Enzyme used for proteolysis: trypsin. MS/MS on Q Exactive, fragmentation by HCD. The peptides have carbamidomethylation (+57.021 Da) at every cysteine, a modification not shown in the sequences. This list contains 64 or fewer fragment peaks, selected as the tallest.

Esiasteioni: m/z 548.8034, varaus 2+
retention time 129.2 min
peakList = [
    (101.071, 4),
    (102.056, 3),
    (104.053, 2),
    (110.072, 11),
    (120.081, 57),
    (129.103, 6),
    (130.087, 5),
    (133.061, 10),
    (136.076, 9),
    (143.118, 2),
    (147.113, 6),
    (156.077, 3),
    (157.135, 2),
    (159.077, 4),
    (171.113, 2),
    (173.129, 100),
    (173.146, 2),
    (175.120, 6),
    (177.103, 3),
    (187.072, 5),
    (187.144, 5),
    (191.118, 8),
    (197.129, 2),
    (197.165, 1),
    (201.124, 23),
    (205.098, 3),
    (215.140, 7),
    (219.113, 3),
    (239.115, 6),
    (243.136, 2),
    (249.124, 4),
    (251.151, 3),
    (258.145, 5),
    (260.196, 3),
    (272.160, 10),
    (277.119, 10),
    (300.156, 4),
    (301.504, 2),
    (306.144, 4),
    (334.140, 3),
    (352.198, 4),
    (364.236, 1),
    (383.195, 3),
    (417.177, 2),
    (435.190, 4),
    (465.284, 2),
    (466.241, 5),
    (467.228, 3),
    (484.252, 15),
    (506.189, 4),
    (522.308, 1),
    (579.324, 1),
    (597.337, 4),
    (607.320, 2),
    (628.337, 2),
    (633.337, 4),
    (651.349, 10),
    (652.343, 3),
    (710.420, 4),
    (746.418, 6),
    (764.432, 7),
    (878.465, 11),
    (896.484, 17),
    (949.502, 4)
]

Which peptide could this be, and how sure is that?
SLGELIHTLN
Estimated confidence: high, 99%

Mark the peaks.
173.129 -> a2, 201.124 -> b2, 896.484 -> y8, 484.252 -> y4, 110.072 -> immonium H, 133.061 -> y1, 215.140 -> int TL, 239.115 -> int HT, 258.145 -> b3, 187.072 -> int GE, 187.144 -> int TL-CO, 466.241 -> y4-H2O, 159.077 -> int GE-CO, 597.337 -> y5, 300.156 -> int LGE, 352.198 -> int IHT, 710.420 -> y6, 102.056 -> immonium E, 467.228 -> y4-NH3, 251.151 -> int IH, 171.113 -> int LG, 243.136 -> int EL, 197.129 -> int TL-H2O, 143.118 -> int LG-CO, 465.284 -> int LIHT, 364.236 -> int LIH, 579.324 -> y5-H2O

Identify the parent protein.
Triosephosphate isomerase (TPI1, P00940, Gallus gallus), residues 20 to 29.

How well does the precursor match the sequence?
With a calculated m/z of 548.8035, the error comes to -0.2 ppm.

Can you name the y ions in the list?
y1, y4, y5, y6 and y8.

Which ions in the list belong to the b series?
b2 and b3.